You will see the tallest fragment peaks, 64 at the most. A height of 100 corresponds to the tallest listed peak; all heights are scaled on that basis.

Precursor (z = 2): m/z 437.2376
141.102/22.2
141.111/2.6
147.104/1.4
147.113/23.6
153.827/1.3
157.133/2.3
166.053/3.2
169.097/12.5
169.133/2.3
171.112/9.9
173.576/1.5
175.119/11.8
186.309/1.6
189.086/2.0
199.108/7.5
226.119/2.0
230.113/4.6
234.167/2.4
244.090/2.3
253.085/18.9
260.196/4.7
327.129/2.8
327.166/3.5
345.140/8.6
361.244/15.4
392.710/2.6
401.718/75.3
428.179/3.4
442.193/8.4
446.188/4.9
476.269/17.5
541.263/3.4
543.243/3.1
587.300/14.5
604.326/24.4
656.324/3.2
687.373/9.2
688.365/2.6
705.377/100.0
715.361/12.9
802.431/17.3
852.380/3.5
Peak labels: 141.102 [a2], 147.113 [y1], 169.097 [b2], 171.112 [PT-28 internal], 199.108 [PT internal], 230.113 [TQ internal], 244.090 [QD internal], 260.196 [y2], 327.129 [TQD-18 internal], 327.166 [PTQ internal], 345.140 [TQD internal], 361.244 [y3], 392.710 [y7-18^2+], 401.718 [y7^2+], 442.193 [PTQD internal], 446.188 [TQDT internal], 476.269 [y4], 543.243 [PTQDT internal], 587.300 [y5-17], 604.326 [y5], 656.324 [PTQDTL internal], 687.373 [y6-18], 705.377 [y6], 802.431 [y7]
Likeliest peptide: APTQDTLK
ID confidence: high, 99%
Also possible: -
PTMs: none
Chemical formula: C37H64N10O14
Monoisotopic mass: 872.4603 Da
Precursor mass error: +0.3 ppm
Matched intensity: 83%
Cleavages seen: 7 of 7
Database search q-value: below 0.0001
Organism: Bdellovibrio bacteriovorus
Precursor neutral mass: 872.461 Da
Order not shown by the fragments: none

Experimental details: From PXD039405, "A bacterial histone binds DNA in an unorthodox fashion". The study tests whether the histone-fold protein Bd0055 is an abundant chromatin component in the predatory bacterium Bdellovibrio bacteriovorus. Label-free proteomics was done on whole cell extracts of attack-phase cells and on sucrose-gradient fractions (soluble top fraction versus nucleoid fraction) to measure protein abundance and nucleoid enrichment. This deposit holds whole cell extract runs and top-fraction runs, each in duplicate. Sample details: organism: Bdellovibrio bacteriovorus; material: cells; extract: whole cell extract; method: Q Exactive, HCD, 120 min gradient. Protein cleavage by trypsin. Fragmentation used: HCD.